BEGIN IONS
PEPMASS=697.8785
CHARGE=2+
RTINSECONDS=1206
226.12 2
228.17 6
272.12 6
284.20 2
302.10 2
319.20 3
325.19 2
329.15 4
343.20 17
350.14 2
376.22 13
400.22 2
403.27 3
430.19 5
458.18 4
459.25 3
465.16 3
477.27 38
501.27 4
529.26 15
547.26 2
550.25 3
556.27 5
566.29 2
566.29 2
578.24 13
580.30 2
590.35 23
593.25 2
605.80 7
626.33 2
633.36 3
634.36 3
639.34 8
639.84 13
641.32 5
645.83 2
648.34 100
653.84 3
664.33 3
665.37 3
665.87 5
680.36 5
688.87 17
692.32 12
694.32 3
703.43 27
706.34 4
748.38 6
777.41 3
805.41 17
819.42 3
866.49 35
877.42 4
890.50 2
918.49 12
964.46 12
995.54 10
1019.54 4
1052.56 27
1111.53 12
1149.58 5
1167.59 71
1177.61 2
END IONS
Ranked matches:
- VKDGEYLITGTAK, 99%
Theoretical neutral mass: 1393.7453 Da
Precursor error: -2.0 ppm
Intensity explained: 78%
Observed mass: 1393.742 Da
Order taken from the database: A12-K13
Annotated peaks:
int. DGE 302.10
y3 319.20
b3-H2O 325.19
b3 343.20
y4 376.22
b4 400.22
int. KDGE 430.19
y5-H2O 459.25
int. DGEY 465.16
y5 477.27
b9-H2O²⁺ 501.27
b5 529.26
b11-H2O²⁺ 580.30
y6 590.35
y12-H2O²⁺ 639.34
y12-NH3²⁺ 639.84
y12²⁺ 648.34
a6 664.33
parent-H2O²⁺ 688.87
b6 692.32
y7 703.43
a7 777.41
b7 805.41
y8 866.49
b8 918.49
y9 995.54
b9 1019.54
y10 1052.56
y11-H2O 1149.58
y11 1167.59
b11 1177.61

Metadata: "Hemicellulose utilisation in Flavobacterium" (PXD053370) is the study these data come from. Sample species: Flavobacterium sp. F52. Recorded for this sample: strain: DSM2064 (UW101); material: whole cells; medium: minimal A medium with xyloglucan. Proteins were cut into peptides with trypsin. Data acquired on Orbitrap Fusion.